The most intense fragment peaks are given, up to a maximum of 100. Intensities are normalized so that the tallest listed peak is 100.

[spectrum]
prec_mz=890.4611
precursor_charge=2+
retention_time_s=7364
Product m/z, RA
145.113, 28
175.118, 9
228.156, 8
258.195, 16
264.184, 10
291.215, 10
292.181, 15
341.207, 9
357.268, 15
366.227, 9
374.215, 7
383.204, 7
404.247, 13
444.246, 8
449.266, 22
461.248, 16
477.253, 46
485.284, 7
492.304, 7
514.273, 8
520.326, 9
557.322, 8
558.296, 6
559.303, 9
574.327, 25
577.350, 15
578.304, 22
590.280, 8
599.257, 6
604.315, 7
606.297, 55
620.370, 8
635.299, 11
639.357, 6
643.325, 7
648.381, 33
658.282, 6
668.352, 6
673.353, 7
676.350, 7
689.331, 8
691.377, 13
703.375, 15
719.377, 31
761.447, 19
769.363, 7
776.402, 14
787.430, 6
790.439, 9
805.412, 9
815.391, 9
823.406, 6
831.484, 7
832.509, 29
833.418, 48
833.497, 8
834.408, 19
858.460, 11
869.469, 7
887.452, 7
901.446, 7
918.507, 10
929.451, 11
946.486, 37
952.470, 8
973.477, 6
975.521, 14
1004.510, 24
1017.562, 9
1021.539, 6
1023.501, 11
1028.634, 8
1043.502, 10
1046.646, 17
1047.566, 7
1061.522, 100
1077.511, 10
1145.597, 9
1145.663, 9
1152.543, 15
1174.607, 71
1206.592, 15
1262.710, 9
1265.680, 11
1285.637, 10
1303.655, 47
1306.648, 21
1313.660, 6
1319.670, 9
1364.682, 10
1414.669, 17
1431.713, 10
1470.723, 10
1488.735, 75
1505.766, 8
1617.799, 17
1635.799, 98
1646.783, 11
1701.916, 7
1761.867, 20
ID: [iTRAQ4plex]-FGQEIGGIMELGATGR
ID confidence: very high
Elemental formula: C74[13C]3H126N21[15N]O24S; Calculated mass: 1778.9107 Da; Precursor mass error: -1.7 ppm; Intensity explained: 46%; Backbone bonds with an ion: 12 of 15; Precursor neutral mass: 1778.908 Da; Residues the ladder does not order: G12-G15
Annotation:
m/z 175.12: y(1)
m/z 461.25: y(5)
m/z 574.33: y(6)
m/z 703.38: y(7)
m/z 834.41: y(8)
m/z 1004.51: y(10)
m/z 1061.52: y(11)
m/z 1174.61: y(12)
m/z 1303.66: y(13)
m/z 1431.71: y(14)
m/z 1488.74: y(15)
m/z 292.18: b(1)
m/z 477.25: b(3)
m/z 606.30: b(4)
m/z 719.38: b(5)
m/z 776.40: b(6)
m/z 833.42: b(7)
m/z 1206.59: b(10)
m/z 1319.67: b(11)
m/z 1285.64: y(13)-18
m/z 643.33: y(13)-18^2
m/z 1414.67: y(14)-17
m/z 1470.72: y(15)-18
m/z 264.18: a(1)
m/z 449.27: a(3)
m/z 578.30: a(4)

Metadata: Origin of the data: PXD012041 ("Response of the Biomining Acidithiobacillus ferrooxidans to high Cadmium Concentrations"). The analysed material came from Acidithiobacillus ferrooxidans ATCC 53993. The study asks how the biomining acidophile Acidithiobacillus ferrooxidans ATCC 53993 copes with high cadmium concentrations. Cells grown without cadmium, cells adapted to 100 mM CdSO4 and cells given a 60 min shock in 75 mM CdSO4 were compared by iTRAQ 4-plex quantitative proteomics. The three labelled samples were pooled into one mix, which was injected three times as technical replicates. Conditions of this sample: strain: ATCC 53993; material: cells; itraq mix: control (114), adapted to 100 mM CdSO4 (115), 60 min shock in 75 mM CdSO4 (116). Peptides were generated by digestion with trypsin. The peptides were measured on TripleTOF 5600.